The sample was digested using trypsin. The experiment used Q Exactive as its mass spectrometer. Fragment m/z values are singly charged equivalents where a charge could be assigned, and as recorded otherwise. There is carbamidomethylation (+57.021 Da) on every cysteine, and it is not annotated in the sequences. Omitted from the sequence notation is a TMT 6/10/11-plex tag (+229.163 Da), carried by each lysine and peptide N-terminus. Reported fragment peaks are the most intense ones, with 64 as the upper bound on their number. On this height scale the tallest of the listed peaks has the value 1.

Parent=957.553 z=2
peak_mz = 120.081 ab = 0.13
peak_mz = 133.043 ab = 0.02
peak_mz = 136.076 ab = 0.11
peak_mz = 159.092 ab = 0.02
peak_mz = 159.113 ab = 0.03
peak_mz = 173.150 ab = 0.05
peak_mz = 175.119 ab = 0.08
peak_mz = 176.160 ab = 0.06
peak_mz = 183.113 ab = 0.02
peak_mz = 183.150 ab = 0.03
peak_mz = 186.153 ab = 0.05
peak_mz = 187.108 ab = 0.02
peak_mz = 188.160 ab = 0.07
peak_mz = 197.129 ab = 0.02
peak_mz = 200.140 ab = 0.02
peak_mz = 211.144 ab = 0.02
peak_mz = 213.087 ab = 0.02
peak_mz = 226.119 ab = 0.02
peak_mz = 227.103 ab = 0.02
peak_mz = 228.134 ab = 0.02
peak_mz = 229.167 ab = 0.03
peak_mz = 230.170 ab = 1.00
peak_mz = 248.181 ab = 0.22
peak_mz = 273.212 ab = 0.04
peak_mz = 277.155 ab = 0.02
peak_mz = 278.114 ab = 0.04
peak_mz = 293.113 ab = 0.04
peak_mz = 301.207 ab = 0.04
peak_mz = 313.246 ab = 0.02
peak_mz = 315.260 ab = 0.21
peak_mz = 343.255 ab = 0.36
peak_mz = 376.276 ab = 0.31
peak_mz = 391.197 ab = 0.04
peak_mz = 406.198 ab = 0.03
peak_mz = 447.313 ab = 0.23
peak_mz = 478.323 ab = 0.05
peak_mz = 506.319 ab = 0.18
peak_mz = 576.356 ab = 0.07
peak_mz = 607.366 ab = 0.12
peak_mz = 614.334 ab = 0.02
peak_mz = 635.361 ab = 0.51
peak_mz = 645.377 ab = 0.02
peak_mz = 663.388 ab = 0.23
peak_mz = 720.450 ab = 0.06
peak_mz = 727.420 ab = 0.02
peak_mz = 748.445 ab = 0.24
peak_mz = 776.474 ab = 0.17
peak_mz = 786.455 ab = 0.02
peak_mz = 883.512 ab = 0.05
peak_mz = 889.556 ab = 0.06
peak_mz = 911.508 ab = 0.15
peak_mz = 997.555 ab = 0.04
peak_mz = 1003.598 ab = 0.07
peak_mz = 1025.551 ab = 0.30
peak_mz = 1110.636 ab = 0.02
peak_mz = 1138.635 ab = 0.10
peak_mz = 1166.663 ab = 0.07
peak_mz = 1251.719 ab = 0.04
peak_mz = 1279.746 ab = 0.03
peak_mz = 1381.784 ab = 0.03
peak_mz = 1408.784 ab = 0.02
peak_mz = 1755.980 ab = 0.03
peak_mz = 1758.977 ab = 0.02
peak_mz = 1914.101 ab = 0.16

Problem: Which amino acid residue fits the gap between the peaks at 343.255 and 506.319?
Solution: The gap amounts to 163.064; the matching residue is tyrosine (Y) at residue mass 163.063.

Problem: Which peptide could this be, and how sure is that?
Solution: {"LYELYNIITDAK": "99%"}

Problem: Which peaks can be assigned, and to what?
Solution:
- 376.276: y(1)
- 447.313: y(2)
- 663.388: y(4)
- 776.474: y(5)
- 889.556: y(6)
- 1003.598: y(7)
- 1166.663: y(8)
- 1279.746: y(9)
- 1408.784: y(10)
- 343.255: b(1)
- 506.319: b(2)
- 635.361: b(3)
- 748.445: b(4)
- 911.508: b(5)
- 1025.551: b(6)
- 1138.635: b(7)
- 1251.719: b(8)
- 645.377: y(4)-H2O
- 315.260: a(1)
- 478.323: a(2)
- 607.366: a(3)
- 720.450: a(4)
- 883.512: a(5)
- 997.555: a(6)
- 1110.636: a(7)
- 1914.101: precursor
- 200.140: internal NI-CO
- 228.134: internal NI
- 277.155: internal LY
- 278.114: internal YN
- 293.113: internal YE
- 391.197: internal LYN
- 406.198: internal YEL
- 136.076: immonium Y
- 230.170: intact tag

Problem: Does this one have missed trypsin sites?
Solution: Zero missed sites.

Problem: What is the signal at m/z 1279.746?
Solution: m/z 1279.746 corresponds to y(9), i.e. the last 9 residues (LYNIITDAK), charge 1+.